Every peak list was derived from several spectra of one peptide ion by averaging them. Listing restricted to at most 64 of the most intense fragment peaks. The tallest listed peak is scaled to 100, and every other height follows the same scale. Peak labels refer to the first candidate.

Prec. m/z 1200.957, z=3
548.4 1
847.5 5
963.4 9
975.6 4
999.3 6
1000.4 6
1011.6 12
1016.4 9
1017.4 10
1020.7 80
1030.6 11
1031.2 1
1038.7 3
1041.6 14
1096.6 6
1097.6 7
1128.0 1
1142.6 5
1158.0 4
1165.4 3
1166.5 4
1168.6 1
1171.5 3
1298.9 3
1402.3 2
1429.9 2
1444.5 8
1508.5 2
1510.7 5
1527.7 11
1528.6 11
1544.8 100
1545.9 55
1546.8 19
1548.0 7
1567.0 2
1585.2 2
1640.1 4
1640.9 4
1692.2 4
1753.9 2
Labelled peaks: y9 1016.4 | y14 1527.7 | b5 847.5 | b11 1429.9 | b12 1544.8 | b16 2+ 1142.6 | y9-NH3 999.3 | y11-NH3 1171.5 | y14-NH3 1510.7 | b10-H2O 1298.9 | a7 975.6 | y14 iso1 1528.6 | b12 iso1 1545.9
Best hit: [iTRAQ8plex]-ITEQAGVVLTLDPK[iTRAQ8plex]PIEGDWNGAGC[Carbamidomethyl]HTN
How sure: 60%

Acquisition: Sample: Arabidopsis thaliana. The data were collected using CID fragmentation. Fragment tolerance: 0.5 m/z.